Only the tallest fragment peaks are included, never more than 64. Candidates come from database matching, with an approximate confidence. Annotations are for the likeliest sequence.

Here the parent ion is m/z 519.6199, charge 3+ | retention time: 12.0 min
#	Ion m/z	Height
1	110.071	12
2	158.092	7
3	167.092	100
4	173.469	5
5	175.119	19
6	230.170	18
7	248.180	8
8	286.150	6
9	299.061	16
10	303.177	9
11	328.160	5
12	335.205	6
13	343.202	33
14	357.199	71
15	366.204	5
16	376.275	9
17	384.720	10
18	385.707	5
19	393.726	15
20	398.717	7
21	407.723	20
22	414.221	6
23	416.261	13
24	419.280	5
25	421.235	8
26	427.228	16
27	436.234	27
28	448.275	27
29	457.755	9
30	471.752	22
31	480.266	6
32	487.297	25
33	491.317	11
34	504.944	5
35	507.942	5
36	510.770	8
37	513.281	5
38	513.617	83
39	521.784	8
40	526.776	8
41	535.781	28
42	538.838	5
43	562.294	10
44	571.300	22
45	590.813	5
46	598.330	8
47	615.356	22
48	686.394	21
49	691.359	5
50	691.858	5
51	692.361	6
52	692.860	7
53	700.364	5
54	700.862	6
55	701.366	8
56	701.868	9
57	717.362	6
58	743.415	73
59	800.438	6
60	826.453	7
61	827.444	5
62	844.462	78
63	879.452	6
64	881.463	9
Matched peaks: {"513.617": "parent-H2O+++", "844.462": "y9+", "743.415": "y8+", "357.199": "b4++", "535.781": "b8++", "448.275": "b2+", "436.234": "b6++", "487.297": "y5+", "615.356": "y6+", "571.300": "b9++", "471.752": "b7++", "686.394": "y7+", "407.723": "b5++", "175.119": "y1+", "230.170": "tag ion", "427.228": "b6-H2O++", "416.261": "y4+", "110.071": "imm(H)", "491.317": "a3+", "562.294": "b9-H2O++", "303.177": "y3+", "510.770": "y10-H2O++", "526.776": "b8-H2O++", "598.330": "y6-NH3+", "398.717": "b5-H2O++", "826.453": "y9-H2O+", "158.092": "y1-NH3+", "286.150": "y3-NH3+", "414.221": "y9-NH3++", "328.160": "internal GAQA", "590.813": "y12++"}
Candidate sequences: {"[TMT6plex]-FAAH[Carbamidomethyl]TGAQAIAGR": "moderate"}
Measured neutral mass: 1555.838 Da

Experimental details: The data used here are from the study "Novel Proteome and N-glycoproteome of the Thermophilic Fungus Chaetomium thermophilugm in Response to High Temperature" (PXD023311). Sample organism: Thermochaetoides thermophila. Recorded for this sample: strain: CGMCC 3.17990; material: mycelium; medium: CCM medium; time: 3 days growth; temperature: 30, 50 and 55 °C mixed in one TMT set; fraction: 6. Proteins were cut into peptides with trypsin. Data were collected with HCD fragmentation on Q Exactive Plus.